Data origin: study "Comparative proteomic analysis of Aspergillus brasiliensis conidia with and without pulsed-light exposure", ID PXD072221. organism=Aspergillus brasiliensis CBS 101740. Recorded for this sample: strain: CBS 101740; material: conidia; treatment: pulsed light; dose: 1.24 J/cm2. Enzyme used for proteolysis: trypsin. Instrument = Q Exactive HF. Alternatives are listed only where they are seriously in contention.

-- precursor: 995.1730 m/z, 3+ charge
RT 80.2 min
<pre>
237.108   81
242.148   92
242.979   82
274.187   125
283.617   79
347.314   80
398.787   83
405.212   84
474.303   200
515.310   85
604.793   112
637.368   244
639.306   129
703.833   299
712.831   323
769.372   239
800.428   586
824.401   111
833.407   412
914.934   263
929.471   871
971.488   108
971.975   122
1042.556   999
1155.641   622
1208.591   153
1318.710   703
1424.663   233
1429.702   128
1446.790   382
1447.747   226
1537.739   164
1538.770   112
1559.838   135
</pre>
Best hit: KVLHAQAESDESEIQYLLEYYSLVR
Match confidence: 90%
Competing matches: none
PTMs: none
Formula: C134H207N33O44
Monoisotopic mass: 2982.4975 Da
Intensity explained: 88%
Backbone bonds with an ion: 11 of 24
Protein: NmrA-like domain-containing protein (ASPBRDRAFT_208055, A0A1L9UF33)
Protein positions: 258-282
Species: Aspergillus brasiliensis
Precursor neutral mass: 2982.497 Da
Residues whose order the peaks leave open: K1-E11, S12-E13, S22-L23, V24-R25
Labelled peaks: 274.187 = y2, 474.303 = y4, 637.368 = y5, 800.428 = y6, 929.471 = y7, 1042.556 = y8, 1155.641 = y9, 1318.710 = y10, 1446.790 = y11, 1559.838 = y12, 1208.591 = b11, 604.793 = b11^2, 1424.663 = b13, 712.831 = b13^2, 1537.739 = b14, 769.372 = b14^2, 833.407 = b15^2, 914.934 = b16^2, 971.488 = b17^2, 639.306 = b12-H2O^2, 703.833 = b13-H2O^2, 824.401 = b15-H2O^2, 242.148 = int(IQ), 405.212 = int(IQY)